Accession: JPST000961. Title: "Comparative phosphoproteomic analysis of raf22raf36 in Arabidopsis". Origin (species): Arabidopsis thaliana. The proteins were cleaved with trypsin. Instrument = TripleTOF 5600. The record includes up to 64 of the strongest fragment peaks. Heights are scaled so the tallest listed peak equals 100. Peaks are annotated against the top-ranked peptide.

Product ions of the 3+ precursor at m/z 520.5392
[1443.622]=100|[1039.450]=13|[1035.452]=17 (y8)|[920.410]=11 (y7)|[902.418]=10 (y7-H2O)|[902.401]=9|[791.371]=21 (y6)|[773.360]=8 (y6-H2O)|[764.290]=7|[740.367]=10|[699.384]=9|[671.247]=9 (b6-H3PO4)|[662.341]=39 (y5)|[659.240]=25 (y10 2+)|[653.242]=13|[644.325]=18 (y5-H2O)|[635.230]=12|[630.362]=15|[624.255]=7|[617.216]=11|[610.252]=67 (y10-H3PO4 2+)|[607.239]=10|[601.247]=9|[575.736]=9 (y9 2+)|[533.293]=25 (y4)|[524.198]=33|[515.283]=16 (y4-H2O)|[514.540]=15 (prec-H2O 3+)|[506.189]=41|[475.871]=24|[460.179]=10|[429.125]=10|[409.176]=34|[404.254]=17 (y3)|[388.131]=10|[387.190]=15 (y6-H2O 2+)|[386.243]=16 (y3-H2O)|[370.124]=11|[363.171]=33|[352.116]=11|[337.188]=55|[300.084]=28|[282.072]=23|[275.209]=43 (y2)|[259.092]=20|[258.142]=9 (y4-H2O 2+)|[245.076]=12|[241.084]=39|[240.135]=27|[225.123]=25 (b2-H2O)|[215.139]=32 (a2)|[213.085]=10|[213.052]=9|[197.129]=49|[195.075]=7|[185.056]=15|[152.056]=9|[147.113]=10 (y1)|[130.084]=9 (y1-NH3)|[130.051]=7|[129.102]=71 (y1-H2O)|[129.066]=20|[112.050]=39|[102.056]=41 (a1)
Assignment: EIS(ph)DDEEEEEKK
Confidence in the match: high, 99%
Next best: nothing close
Chemical formula: C59H95N14O33P
Intensity explained: 42%
Bonds covered: 10 of 11
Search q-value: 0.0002
Order not fixed by the main ion series: E1-I2